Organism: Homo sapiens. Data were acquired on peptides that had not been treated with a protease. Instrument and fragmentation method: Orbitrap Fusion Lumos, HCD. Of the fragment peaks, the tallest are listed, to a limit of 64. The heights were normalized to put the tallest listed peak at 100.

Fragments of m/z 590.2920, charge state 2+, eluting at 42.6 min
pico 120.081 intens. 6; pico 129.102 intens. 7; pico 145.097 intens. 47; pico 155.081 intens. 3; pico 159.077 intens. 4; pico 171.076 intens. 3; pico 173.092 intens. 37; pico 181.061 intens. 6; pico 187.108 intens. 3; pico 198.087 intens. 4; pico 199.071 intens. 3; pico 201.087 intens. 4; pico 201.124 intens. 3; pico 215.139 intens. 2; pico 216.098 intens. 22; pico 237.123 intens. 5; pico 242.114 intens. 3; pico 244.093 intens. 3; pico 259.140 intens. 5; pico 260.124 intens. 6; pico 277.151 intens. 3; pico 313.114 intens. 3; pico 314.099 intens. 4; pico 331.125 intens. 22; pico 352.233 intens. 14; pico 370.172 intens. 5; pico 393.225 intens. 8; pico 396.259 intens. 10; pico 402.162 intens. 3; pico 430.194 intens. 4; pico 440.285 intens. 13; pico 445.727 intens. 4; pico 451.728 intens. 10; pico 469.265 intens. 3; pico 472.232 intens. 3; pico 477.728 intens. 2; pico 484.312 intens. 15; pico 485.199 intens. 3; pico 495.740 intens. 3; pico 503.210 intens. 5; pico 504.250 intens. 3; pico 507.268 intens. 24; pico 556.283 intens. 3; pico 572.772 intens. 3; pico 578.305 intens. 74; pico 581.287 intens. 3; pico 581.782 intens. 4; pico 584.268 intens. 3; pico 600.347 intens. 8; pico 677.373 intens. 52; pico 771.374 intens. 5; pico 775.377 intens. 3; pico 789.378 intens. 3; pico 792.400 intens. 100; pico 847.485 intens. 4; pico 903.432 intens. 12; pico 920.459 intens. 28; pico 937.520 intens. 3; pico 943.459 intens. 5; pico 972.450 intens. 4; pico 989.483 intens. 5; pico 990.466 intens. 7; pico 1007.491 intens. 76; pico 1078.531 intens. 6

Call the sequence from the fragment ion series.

The precursor at m/z 590.2920 with charge 2+ has a neutral mass of 1178.569 Da.

y ladder from the C-terminus, baseline water + proton = 19.018:
y2 237.123: +218.105 = a gap, perhaps A + F
y3 393.225: +156.102 = R
y4 507.268: +114.043 = N
y5 578.305: +71.037 = A
y6 677.373: +99.068 = V
y7 792.400: +115.027 = D
y8 920.459: +128.059 = Q
y9 1007.491: +87.032 = S
y10 1078.531: +71.040 = A
From the last y ion up to MH+: 101.05 = T

b ions read from the N-terminal end; the starting point is a proton (1.007):
b2 173.092: +172.085 = a gap, perhaps A + T
b3 260.124: +87.032 = S
b5 503.210: +243.086 = a gap, perhaps D + Q, or E + N, or G + W
b? 943.459: +440.249 = a stretch that the mass alone does not identify
Mass difference, last b ion to MH+ minus H2O: 218.11 = a gap, perhaps A + F

That gives TASQDVANR[218.105]; these steps do not settle the rest.

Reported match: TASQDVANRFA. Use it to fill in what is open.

218.105 Da is FA, whose residues add up to 218.106.
The peptide's calculated mass is 1178.568 Da.

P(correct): 0.99
Fragment assignments: 237.12 y2, 393.23 y3, 507.27 y4, 578.31 y5, 677.37 y6, 792.40 y7, 920.46 y8, 1007.49 y9, 504.25 y9++, 1078.53 y10, 173.09 b2, 260.12 b3, 503.21 b5, 943.46 b9, 472.23 b9++, 775.38 y7-NH3, 903.43 y8-NH3, 451.73 y8-H2O++, 989.48 y9-H2O, 990.47 y9-NH3, 495.74 y9-NH3++, 155.08 b2-H2O, 242.11 b3-H2O, 370.17 b4-H2O, 485.20 b5-H2O, 584.27 b6-H2O, 145.10 a2, 581.29 precursor-H2O++, 581.78 precursor-NH3++, 159.08 AS internal, 198.09 SQ-H2O internal, 216.10 SQ internal, 244.09 QD internal, 313.11 SQD-H2O internal, 331.13 SQD internal, 402.16 ASQD internal, 430.19 SQDV internal, 120.08 immonium F